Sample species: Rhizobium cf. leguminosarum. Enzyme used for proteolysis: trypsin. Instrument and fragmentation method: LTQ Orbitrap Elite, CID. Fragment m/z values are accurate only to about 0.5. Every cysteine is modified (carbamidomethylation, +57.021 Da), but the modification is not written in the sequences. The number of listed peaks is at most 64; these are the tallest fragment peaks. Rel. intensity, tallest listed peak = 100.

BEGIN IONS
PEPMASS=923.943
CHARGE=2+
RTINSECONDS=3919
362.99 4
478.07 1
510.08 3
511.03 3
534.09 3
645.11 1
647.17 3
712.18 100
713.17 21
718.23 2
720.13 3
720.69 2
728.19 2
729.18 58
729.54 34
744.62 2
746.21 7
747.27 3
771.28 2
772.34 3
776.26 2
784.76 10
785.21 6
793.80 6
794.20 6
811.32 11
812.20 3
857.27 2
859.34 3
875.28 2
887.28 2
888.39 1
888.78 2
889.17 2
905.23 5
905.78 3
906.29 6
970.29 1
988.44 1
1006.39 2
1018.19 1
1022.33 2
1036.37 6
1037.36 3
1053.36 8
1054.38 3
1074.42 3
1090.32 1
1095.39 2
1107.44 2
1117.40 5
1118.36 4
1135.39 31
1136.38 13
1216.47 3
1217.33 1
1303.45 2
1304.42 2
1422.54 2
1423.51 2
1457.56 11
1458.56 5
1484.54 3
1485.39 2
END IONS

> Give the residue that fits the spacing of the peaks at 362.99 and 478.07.
The difference is 115.08, which corresponds to aspartate (D), residue mass 115.03.

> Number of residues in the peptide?
Residue count: 16.

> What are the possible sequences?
{"LFEPGSYELVPHDGMR": "secure, 99%"}

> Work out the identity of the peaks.
* 362.99 = y3
* 478.07 = y4
* 712.18 = y6
* 811.32 = y7
* 1053.36 = y9
* 1216.47 = y10
* 1303.45 = y11
* 1457.56 = y13
* 729.18 = y13^2+
* 793.80 = y14^2+
* 1135.39 = b10
* 1484.54 = b13
* 784.76 = y14-18^2+
* 776.26 = b7-18
* 905.23 = b8-18
* 1117.40 = b10-18
* 1107.44 = a10
* 713.17 = y6 isotope
* 812.20 = y7 isotope
* 1054.38 = y9 isotope
* 1118.36 = b10-18 isotope
* 1136.38 = b10 isotope
* 1217.33 = y10 isotope
* 1304.42 = y11 isotope
* 1458.56 = y13 isotope
* 1485.39 = b13 isotope

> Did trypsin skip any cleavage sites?
Count: 0.

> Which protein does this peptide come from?
Acetyltransferase component of pyruvate dehydrogenase complex (ELI03_09095, A0A4Q8XY64, Rhizobium leguminosarum), residues 219 to 234 (shared; other genes: 21).